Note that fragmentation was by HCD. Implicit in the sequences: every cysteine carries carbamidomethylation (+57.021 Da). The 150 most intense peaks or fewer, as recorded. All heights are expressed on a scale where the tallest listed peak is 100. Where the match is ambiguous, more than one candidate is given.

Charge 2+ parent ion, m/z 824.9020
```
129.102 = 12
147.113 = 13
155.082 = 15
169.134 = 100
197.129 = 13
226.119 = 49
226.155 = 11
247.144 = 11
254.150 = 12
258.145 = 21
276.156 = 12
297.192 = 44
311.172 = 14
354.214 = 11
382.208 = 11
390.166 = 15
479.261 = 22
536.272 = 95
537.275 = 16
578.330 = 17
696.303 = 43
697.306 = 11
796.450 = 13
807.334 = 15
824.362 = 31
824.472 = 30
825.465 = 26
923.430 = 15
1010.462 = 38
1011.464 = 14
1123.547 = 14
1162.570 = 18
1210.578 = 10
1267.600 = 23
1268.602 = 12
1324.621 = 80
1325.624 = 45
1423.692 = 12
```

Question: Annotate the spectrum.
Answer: 147.113 [y1+], 276.156 [y2+], 536.272 [y4+], 696.303 [y5+], 923.430 [y7+], 1010.462 [y8+], 1123.547 [y9+], 1267.600 [y11+], 1324.621 [y12+], 1423.692 [y13+], 226.119 [b3+], 382.208 [b5+], 129.102 [y1-H2O+], 258.145 [y2-H2O+], 807.334 [y6-NH3+], 354.214 [a5+], 155.082 [GP internal], 169.134 [PV-CO internal], 197.129 [PV internal], 254.150 [GPV internal], 311.172 [GPVG internal], 390.166 [PYE internal], 537.275 [y4+ isotope], 697.306 [y5+ isotope], 1011.464 [y8+ isotope], 1268.602 [y11+ isotope], 1325.624 [y12+ isotope]

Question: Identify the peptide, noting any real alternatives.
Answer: AGPVGGSLSVQCPYEK [99%]

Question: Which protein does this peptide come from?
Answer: CMRF35-like molecule 8 (CD300A, Q9UGN4), residues 25 to 40.

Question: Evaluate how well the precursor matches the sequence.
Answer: Calculated m/z: 824.9036; error: -1.9 ppm.

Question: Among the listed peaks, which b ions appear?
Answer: b3 and b5.